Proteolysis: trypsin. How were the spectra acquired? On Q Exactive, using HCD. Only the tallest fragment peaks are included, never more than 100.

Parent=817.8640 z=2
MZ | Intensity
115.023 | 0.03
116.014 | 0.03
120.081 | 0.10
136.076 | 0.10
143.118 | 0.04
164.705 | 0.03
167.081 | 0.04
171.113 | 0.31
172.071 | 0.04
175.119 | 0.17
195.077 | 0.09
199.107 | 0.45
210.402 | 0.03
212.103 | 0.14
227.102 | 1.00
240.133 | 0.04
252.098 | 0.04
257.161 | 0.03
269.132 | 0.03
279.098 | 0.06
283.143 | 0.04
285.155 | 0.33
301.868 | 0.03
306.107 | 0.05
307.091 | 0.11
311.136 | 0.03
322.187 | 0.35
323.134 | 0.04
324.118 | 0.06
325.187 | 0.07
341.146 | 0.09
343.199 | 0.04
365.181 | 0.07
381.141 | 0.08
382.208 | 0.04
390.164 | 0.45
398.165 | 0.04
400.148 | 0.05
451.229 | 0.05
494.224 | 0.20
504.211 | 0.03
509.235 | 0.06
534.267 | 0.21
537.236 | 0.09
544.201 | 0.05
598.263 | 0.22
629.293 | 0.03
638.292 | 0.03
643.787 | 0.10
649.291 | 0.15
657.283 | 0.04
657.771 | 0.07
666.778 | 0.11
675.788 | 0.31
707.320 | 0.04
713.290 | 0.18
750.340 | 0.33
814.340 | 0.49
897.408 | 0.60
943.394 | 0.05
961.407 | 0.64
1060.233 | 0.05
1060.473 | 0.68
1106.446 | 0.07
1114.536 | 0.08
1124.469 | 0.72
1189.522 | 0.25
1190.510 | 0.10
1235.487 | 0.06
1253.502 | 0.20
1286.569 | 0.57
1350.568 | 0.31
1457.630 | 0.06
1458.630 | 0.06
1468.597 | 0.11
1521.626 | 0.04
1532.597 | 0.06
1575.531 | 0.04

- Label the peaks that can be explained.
  immonium F 120.081
immonium Y 136.076
a(2) 143.118
b(2) 171.113
internal GN 172.071
y(1) 175.119
internal PE-CO 199.107
internal NP 212.103
internal PE 227.102
a(3) 257.161
internal YF-CO 283.143
b(3) 285.155
internal YF 311.136
y(2) 322.187
internal NPE-H2O 323.134
internal NPE 341.146
b(4)-NH3 365.181
b(4) 382.208
internal PEY 390.164
internal GNPE 398.165
y(3) 451.229
b(5)-NH3 494.224
internal NPEY 504.211
y(4)-CH4SO 534.267
internal PEYF 537.236
y(4) 598.263
y(10)-CH4SO++ 643.787
y(5)-CH4SO 649.291
b(6)-NH3 657.283
y(10)-H2O++ 666.778
y(10)++ 675.788
y(5) 713.290
y(6)-CH4SO 750.340
y(6) 814.340
y(7)-CH4SO 897.408
y(7)-H2O 943.394
y(7) 961.407
y(8)-CH4SO 1060.473
y(8) 1124.469
y(9)-CH4SO 1189.522
y(9) 1253.502
y(10)-CH4SO 1286.569
y(10) 1350.568
y(12)-CH4SO 1457.630
y(12)-CH4SO isotope 1458.630
y(12) 1521.626

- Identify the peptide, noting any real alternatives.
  {"IGNPEYFTDM[Oxidation]EFR": 0.99}

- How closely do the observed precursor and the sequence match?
  Taking 817.8614 as the calculated m/z, the error equals +3.2 ppm.

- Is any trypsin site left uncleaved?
  The peptide contains none.

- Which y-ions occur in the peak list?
  y1, y2, y3, y4, y5, y6, y7, y8, y9, y10 and y12.